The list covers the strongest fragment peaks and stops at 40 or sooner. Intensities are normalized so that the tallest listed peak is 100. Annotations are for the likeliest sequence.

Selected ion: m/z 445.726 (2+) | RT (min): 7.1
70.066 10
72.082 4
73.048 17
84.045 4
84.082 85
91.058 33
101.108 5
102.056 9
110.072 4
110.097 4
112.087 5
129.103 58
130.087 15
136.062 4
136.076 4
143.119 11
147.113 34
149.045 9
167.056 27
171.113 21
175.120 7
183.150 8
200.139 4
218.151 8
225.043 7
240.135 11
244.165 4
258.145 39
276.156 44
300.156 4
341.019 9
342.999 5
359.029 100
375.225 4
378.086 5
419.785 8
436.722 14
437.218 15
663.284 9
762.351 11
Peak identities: 84.082 [immonium K-NH3], 129.103 [y1-H2O], 276.156 [y2], 258.145 [y2-H2O], 147.113 [y1], 130.087 [y1-NH3], 437.218 [precursor-NH3^2], 436.722 [precursor-H2O^2], 762.351 [y6], 663.284 [y5], 102.056 [immonium E], 101.108 [a1], 72.082 [immonium V], 84.045 [immonium E-H2O]
Leading candidate: KVEEEEK
Confidence: 0.90
Elemental formula: C37H63N9O16; Theoretical neutral mass: 889.4393 Da; Matched intensity: 51%; Protein match: GRB10-interacting GYF protein 2 (GIGYF2, Q6Y7W6); Position in protein: 1114-1120; Protein's organism: Homo sapiens; Precursor neutral mass: 889.437 Da; Residues the ladder does not order: none

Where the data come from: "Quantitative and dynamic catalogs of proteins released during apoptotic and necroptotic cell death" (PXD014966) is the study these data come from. Sample origin: Homo sapiens. Conditions of this sample: time: 7 h; method: label-free. The protease used was trypsin. Fragmented by HCD.